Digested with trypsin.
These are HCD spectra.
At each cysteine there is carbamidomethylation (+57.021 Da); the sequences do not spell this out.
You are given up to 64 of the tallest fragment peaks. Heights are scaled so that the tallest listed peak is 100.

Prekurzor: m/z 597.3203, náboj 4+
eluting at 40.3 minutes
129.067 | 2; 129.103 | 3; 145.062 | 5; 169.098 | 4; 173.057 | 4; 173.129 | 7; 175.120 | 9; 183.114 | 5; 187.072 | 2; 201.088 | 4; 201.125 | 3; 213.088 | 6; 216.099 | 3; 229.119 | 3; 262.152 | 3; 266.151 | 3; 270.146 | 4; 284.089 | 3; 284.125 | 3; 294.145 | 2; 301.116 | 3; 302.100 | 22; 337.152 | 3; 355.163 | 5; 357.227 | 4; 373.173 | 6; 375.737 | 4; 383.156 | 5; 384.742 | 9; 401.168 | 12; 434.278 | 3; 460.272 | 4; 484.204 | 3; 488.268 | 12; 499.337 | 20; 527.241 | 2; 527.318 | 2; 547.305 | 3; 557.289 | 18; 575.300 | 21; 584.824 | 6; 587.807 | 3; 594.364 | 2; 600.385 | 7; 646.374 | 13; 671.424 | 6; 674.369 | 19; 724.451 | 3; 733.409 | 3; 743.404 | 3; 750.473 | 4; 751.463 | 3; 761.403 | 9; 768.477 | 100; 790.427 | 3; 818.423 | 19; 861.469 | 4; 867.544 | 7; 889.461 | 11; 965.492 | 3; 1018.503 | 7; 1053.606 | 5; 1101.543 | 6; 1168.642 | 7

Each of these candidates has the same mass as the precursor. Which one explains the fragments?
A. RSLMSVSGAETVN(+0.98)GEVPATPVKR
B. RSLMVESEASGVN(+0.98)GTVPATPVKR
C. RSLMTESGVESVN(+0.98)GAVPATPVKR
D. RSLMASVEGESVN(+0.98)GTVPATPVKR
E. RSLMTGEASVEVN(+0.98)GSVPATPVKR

A
Matched b and y ions: 19 for A, 10 for B, 10 for C, 10 for D and 10 for E.

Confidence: 0.99
Fragment assignments: 129.067 internal GA, 145.062 internal SG, 169.098 internal PA, 173.057 internal N(+0.98)G, 173.129 internal SL-CO, 175.120 y1+, 183.114 internal SL-H2O, 187.072 internal GE, 201.088 internal AE, 201.125 internal SL, 216.099 internal SGA, 229.119 internal EV, 270.146 internal PAT, 284.089 internal N(+0.98)GE-H2O, 302.100 internal N(+0.98)GE, 357.227 b3+, 373.173 internal TVN(+0.98)G, 375.737 y7-H2O++, 384.742 y7++, 401.168 internal VN(+0.98)GE, 434.278 y8++, 460.272 a4+, 488.268 b4+, 499.337 y4+, 547.305 a5+, 557.289 b5-H2O+, 575.300 b5+, 584.824 y11++, 594.364 internal PATPVK, 600.385 y5+, 646.374 a6+, 671.424 y6+, 674.369 b6+, 733.409 a7+, 750.473 y7-H2O+, 761.403 b7+, 768.477 y7+, 790.427 a8+, 818.423 b8+, 861.469 a9+, 867.544 y8+, 889.461 b9+, 1018.503 b10+, 1053.606 y10+, 1101.543 b11-H2O+, 1168.642 y11+